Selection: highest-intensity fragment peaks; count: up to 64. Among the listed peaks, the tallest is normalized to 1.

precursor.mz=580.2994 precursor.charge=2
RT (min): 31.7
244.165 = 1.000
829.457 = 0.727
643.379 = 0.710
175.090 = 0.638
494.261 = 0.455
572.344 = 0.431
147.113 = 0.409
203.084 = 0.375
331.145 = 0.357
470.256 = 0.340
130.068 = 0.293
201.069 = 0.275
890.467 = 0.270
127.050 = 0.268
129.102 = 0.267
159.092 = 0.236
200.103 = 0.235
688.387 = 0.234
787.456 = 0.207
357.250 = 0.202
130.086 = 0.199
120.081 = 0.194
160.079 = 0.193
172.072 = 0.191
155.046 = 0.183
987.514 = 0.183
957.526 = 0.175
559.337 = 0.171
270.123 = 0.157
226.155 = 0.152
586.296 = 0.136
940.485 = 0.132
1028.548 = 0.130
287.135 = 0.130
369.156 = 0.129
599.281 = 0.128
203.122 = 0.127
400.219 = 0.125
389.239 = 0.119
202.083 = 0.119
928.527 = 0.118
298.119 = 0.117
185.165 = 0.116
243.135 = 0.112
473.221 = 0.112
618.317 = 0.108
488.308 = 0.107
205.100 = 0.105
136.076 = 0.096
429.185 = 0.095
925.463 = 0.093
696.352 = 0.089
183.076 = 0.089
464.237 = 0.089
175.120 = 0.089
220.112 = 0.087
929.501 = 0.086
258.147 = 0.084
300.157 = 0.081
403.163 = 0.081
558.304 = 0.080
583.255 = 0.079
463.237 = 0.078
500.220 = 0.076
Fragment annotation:
129.102 y1-H2O
130.086 y1-NH3
147.113 y1
159.092 immonium W
175.090 a2
200.103 internal AQ
203.084 b2
226.155 y2-H2O
244.165 y2
287.135 internal ASQ
331.145 b3
357.250 y3
400.219 internal ASQL
470.256 y8-H2O^2
572.344 y5
643.379 y6
829.457 y7
940.485 y8-NH3
957.526 y8
1028.548 y9
Match: MAQWASQLPK
Probability: 99%
Mods: none
Calculated mass: 1158.5856 Da
Precursor mass error: -1.1 ppm
Cleavages seen: 8 of 9
Protein's organism: Escherichia coli
Neutral mass: 1158.584 Da
Residues whose order the peaks leave open: S6-Q7

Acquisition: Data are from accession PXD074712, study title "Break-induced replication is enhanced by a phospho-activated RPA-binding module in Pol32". Organisms in this study: Escherichia coli and Saccharomyces cerevisiae. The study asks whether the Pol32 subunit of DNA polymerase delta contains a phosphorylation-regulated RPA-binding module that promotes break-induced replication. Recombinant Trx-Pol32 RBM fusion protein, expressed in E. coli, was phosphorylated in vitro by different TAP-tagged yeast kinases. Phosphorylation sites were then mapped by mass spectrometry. The protease here was trypsin. Fragmentation was carried out by HCD, with Orbitrap Exploris 480 as the instrument.